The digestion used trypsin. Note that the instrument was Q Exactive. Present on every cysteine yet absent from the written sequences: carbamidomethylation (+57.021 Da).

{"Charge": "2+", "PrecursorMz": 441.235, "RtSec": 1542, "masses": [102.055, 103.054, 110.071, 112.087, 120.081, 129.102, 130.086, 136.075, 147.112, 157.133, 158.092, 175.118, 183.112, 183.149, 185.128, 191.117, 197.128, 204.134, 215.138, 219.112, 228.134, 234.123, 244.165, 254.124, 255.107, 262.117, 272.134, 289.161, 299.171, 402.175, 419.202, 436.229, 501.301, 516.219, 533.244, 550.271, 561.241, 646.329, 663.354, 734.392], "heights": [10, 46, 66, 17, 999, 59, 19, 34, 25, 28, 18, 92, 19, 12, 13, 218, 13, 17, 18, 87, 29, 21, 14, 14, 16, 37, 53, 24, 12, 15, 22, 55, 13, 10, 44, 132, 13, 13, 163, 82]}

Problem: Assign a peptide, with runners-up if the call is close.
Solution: FALNFNR
Chance of being right: 99%

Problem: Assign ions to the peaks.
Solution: y(1) 175.118 | y(2) 289.161 | y(3) 436.229 | y(4) 550.271 | y(5) 663.354 | y(6) 734.392 | b(2) 219.112 | y(1)-NH3 158.092 | y(2)-NH3 272.134 | y(3)-NH3 419.202 | y(4)-NH3 533.244 | y(5)-NH3 646.329 | a(2) 191.117 | internal-AL-CO 157.133 | internal-AL 185.128 | internal-LN 228.134 | internal-NF-CO 234.123 | internal-NF 262.117 | internal-ALN 299.171 | imm R-NH3 112.087 | imm F 120.081

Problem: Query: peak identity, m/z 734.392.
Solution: The signal at m/z 734.392 is annotated y(6): the last 6 residues (ALNFNR), charge 1+.

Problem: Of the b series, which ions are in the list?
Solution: b2.